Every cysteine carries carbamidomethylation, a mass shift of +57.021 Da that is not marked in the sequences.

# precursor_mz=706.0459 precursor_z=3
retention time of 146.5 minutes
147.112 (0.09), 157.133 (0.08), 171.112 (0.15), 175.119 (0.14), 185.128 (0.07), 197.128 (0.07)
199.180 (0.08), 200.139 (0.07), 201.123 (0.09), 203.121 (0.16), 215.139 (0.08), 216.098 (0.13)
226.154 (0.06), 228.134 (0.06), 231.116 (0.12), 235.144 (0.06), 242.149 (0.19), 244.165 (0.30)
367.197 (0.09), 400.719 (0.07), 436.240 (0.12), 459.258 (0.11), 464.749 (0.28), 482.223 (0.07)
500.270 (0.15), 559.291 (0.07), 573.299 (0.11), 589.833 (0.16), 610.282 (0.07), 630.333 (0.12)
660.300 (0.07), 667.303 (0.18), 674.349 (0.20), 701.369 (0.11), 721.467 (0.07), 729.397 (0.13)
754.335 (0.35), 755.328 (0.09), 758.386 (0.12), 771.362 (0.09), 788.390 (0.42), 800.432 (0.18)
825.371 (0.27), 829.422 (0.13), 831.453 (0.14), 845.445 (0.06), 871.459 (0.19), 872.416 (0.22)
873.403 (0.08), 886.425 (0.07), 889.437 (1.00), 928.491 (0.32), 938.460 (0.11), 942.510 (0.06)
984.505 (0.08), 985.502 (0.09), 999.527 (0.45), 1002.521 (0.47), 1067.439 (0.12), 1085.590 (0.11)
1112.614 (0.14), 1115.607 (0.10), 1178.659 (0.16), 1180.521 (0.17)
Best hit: KALPPLTPMTGALASGGAN[+0.9840]GYK
Confidence: 0.90
Modifications: deamidation on N19
Formula: C94H154N24O29S
Error: +5.9 ppm
Bonds covered: 10 of 21
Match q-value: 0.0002
Observed mass: 2115.116 Da
Interpreted peaks:
147.112 (0.09) = y1, 157.133 (0.08) = unknown, 171.112 (0.15) = unknown, 175.119 (0.14) = unknown, 185.128 (0.07) = unknown, 197.128 (0.07) = b4-NH3²⁺
199.180 (0.08) = unknown, 200.139 (0.07) = b2, 201.123 (0.09) = unknown, 203.121 (0.16) = unknown, 215.139 (0.08) = unknown, 216.098 (0.13) = unknown
226.154 (0.06) = unknown, 228.134 (0.06) = unknown, 231.116 (0.12) = unknown, 235.144 (0.06) = unknown, 242.149 (0.19) = unknown, 244.165 (0.30) = unknown
367.197 (0.09) = y3, 400.719 (0.07) = unknown, 436.240 (0.12) = unknown, 459.258 (0.11) = unknown, 464.749 (0.28) = unknown, 482.223 (0.07) = y4
500.270 (0.15) = unknown, 559.291 (0.07) = unknown, 573.299 (0.11) = unknown, 589.833 (0.16) = b12²⁺, 610.282 (0.07) = y6, 630.333 (0.12) = unknown
660.300 (0.07) = unknown, 667.303 (0.18) = y7, 674.349 (0.20) = unknown, 701.369 (0.11) = unknown, 721.467 (0.07) = b7, 729.397 (0.13) = unknown
754.335 (0.35) = y8, 755.328 (0.09) = unknown, 758.386 (0.12) = unknown, 771.362 (0.09) = unknown, 788.390 (0.42) = unknown, 800.432 (0.18) = unknown
825.371 (0.27) = y9, 829.422 (0.13) = unknown, 831.453 (0.14) = unknown, 845.445 (0.06) = unknown, 871.459 (0.19) = unknown, 872.416 (0.22) = unknown
873.403 (0.08) = unknown, 886.425 (0.07) = unknown, 889.437 (1.00) = unknown, 928.491 (0.32) = unknown, 938.460 (0.11) = y10, 942.510 (0.06) = unknown
984.505 (0.08) = unknown, 985.502 (0.09) = b21²⁺, 999.527 (0.45) = unknown, 1002.521 (0.47) = unknown, 1067.439 (0.12) = unknown, 1085.590 (0.11) = unknown
1112.614 (0.14) = unknown, 1115.607 (0.10) = unknown, 1178.659 (0.16) = b12, 1180.521 (0.17) = unknown

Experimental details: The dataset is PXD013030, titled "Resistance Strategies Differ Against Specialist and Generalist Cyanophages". Sample details: organism: Synechococcus; treatment: cyanophage infection. Digestion enzyme: trypsin. The instrument in this experiment was Q Exactive; ions were fragmented by HCD.